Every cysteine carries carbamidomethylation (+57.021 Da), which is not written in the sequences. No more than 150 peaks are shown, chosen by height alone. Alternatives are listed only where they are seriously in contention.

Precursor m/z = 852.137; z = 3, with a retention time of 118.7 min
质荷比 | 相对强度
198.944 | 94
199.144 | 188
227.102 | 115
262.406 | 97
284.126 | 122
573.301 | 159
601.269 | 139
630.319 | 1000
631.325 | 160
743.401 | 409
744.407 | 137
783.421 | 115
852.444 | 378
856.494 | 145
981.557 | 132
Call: VVVDGVDLALPEGSFTVILGPNASGK
Posterior probability: 50%
Not ruled out: VVVNGVDLALPEGSFTVILGPNASGK picked at isotope +1 (10%)
What each peak is (best match): 199.144 b2+; 227.102 internal PE; 284.126 internal PEG; 573.301 y6+; 630.319 y7+; 631.325 y7+ isotope; 743.401 y8+; 744.407 y8+ isotope; 856.494 y9+; 981.557 b10+

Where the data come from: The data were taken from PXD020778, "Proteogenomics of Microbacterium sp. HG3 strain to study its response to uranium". organism=Microbacterium sp. Conditions of this sample: strain: HG3. The peptides result from digestion with trypsin. Instrument for these spectra: Q Exactive HF.